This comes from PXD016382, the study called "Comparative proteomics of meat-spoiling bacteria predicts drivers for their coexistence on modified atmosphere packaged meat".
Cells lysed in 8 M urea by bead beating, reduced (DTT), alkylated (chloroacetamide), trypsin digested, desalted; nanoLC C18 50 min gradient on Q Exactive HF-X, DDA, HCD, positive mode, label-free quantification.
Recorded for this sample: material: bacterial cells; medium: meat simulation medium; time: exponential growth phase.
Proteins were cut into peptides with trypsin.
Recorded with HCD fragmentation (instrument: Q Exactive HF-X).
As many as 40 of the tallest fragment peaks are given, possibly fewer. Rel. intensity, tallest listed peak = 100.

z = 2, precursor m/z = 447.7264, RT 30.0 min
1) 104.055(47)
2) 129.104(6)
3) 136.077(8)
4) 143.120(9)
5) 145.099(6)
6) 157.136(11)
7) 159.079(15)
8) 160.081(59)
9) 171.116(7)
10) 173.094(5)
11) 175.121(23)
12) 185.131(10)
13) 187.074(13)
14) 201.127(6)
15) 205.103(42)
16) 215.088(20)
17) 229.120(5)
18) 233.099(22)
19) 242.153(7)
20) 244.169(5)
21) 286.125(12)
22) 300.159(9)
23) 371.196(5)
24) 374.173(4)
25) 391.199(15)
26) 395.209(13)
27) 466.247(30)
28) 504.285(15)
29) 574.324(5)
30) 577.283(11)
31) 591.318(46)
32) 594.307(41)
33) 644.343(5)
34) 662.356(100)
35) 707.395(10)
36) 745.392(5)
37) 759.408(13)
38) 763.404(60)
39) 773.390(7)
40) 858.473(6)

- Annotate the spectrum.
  {"y1": 175.121, "y3": 391.199, "y4": 504.285, "y5": 591.318, "y6": 662.356, "y7": 763.404, "b2": 233.099, "y3-17": 374.173, "y6-18": 644.343, "y7-18": 745.392, "b2-18": 215.088, "b3-18": 286.125, "a2": 205.103, "int TA-28": 145.099, "int AS": 159.079, "int TA": 173.094, "int SL": 201.127, "Imm-M": 104.055}

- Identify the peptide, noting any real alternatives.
  MTASLSER [very high, 99%]